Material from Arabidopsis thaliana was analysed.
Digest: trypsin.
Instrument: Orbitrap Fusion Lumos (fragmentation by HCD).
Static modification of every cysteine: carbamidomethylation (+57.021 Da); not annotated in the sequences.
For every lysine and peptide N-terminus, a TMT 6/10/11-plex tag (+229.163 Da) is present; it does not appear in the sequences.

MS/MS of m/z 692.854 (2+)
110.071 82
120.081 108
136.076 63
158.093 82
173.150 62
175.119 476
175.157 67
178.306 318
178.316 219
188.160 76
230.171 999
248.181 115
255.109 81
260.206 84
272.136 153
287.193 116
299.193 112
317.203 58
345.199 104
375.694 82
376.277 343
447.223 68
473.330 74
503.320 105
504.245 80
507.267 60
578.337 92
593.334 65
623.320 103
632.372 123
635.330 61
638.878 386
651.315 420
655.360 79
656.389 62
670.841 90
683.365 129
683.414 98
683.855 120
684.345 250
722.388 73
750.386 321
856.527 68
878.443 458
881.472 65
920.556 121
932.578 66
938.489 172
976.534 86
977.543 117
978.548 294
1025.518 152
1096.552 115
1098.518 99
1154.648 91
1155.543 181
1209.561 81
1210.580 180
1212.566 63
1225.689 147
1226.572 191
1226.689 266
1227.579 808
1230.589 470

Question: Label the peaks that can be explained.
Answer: 120.081 immonium F, 158.093 y1-NH3, 175.119 y1, 230.171 tag ion, 272.136 y2-NH3, 287.193 b1, 447.223 b2, 504.245 b3, 507.267 y4, 623.320 a4, 635.330 y5, 651.315 b4, 683.855 precursor-H2O 2+, 684.345 precursor-NH3 2+, 722.388 a5, 750.386 b5, 878.443 b6, 881.472 y7, 938.489 y8, 1025.518 b7, 1096.552 b8, 1098.518 y9, 1210.580 b9

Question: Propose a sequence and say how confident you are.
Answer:
  GCGFVQFANR [99%]

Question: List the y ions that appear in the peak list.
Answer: y1, y4, y5, y7, y8 and y9.

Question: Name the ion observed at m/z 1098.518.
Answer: Ion y9 is the peak at m/z 1098.518: the last 9 residues (CGFVQFANR), charge 1+.

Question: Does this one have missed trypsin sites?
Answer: None.